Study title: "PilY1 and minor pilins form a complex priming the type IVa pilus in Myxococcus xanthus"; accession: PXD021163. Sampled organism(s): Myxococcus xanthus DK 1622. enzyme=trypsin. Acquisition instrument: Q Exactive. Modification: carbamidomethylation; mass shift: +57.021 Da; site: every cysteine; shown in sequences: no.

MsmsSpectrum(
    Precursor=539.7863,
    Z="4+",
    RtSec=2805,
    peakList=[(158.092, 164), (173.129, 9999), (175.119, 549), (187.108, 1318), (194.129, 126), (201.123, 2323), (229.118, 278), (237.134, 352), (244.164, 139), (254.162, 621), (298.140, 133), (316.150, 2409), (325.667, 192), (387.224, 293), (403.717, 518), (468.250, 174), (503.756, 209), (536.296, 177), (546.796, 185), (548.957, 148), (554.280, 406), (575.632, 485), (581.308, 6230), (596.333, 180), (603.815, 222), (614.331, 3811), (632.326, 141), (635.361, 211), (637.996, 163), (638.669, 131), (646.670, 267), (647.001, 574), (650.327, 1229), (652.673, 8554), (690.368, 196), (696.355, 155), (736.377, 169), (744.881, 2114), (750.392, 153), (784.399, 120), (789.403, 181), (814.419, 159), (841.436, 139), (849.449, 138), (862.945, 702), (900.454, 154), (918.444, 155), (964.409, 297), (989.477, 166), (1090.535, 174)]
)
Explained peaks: 173.129 -> a2, 652.673 -> y18+++, 581.308 -> y16+++, 614.331 -> y17+++, 316.150 -> b3, 201.123 -> b2, 744.881 -> y14++, 650.327 -> y6, 862.945 -> y16-NH3++, 254.162 -> PR internal, 175.119 -> y1, 403.717 -> y7++, 554.280 -> y10++, 229.118 -> LD internal, 603.815 -> y11++, 635.361 -> PRPGQV internal, 503.756 -> y9++, 690.368 -> y19+++, 325.667 -> y6++, 789.403 -> y7-NH3, 536.296 -> PRPGQ internal, 1090.535 -> y10-NH3, 989.477 -> y9-NH3, 158.092 -> y1-NH3, 814.419 -> y15-NH3++, 696.355 -> y13++, 918.444 -> y8-NH3, 548.957 -> y15+++, 298.140 -> b3-H2O
Likeliest peptide: SLDVPRPGQVTAERPSFSGR 0.99
PTMs: none
Molecular formula: C92H150N30O30
Bonds covered: 13 of 19
Protein match: Lipoprotein (MXAN_2792, Q1D8L4)
Organism: Myxococcus xanthus
Precursor neutral mass: 2155.116 Da